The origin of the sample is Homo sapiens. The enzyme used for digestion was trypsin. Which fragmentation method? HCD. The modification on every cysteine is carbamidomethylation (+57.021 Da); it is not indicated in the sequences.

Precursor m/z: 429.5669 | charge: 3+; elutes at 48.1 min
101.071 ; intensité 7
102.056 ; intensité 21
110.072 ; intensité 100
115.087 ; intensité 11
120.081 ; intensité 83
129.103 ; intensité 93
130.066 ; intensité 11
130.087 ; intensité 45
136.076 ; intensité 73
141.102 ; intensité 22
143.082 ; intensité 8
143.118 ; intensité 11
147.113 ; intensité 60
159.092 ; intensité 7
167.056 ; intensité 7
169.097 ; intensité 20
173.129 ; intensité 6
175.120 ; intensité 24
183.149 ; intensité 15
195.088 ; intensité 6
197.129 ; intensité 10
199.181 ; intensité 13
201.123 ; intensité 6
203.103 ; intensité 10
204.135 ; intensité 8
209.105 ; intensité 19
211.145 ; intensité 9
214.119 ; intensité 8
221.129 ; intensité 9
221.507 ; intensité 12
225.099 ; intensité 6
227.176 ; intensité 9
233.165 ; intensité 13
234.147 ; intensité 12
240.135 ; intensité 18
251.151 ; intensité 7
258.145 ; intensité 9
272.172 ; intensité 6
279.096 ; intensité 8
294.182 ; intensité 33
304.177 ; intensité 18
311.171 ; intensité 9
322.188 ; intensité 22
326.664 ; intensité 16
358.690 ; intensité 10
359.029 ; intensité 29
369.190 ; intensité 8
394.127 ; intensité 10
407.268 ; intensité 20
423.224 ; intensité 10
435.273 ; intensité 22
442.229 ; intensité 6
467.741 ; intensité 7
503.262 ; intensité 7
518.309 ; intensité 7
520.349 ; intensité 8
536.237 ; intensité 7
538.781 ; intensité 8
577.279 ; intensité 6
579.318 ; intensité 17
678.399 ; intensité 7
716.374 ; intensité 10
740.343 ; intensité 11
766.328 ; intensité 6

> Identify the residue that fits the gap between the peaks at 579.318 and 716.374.
The gap comes to 137.056. The residue that fits is histidine (H), residue mass 137.059.

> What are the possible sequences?
LPAAAFHGVFEK
Match probability: 99%
Alternatives: none in contention

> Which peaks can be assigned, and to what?
imm(E) 102.056
imm(H) 110.072
imm(F) 120.081
y1-H2O 129.103
y1-NH3 130.087
y1 147.113
a2 183.149
b2 211.145
internal AAA 214.119
internal PAA 240.135
y2-H2O 258.145
internal PAAA 311.171
y6^2+ 358.690
y3 423.224
y8^2+ 467.741
y9^2+ 503.262
y10^2+ 538.781
y5 579.318
y6 716.374